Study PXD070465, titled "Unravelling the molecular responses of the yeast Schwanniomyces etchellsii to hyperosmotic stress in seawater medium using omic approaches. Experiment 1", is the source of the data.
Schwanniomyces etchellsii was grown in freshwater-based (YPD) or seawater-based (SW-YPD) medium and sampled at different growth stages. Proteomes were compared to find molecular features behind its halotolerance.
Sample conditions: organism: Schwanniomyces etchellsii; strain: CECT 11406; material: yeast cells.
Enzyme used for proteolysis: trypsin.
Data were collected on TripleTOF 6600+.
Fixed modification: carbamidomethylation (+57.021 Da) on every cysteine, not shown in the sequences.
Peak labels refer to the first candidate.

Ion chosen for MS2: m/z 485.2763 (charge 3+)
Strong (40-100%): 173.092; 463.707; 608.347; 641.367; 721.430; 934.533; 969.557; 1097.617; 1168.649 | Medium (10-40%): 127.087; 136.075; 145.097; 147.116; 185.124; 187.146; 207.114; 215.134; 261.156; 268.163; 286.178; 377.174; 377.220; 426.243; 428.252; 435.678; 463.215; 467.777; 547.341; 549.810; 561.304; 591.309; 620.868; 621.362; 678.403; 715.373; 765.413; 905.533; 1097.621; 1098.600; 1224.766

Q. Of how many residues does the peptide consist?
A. Residue count: 14.

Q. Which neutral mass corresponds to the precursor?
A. Result 1452.807 Da; calc: (m/z − 1.00728) × 3.

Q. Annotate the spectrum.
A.
147.116: y1
261.156: y2
608.347: y5
721.430: y6
934.533: y9
467.777: y9^2
1097.617: y10
1168.649: y11
641.367: y12^2
173.092: b2
286.178: b3
268.163: b3-H2O
715.373: b8-H2O
145.097: a2
136.075: Imm-Y

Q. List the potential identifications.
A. ATIAYGGVLPHINK (99%)

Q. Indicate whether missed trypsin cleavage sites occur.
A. Zero missed sites.

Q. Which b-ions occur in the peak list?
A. b2 and b3.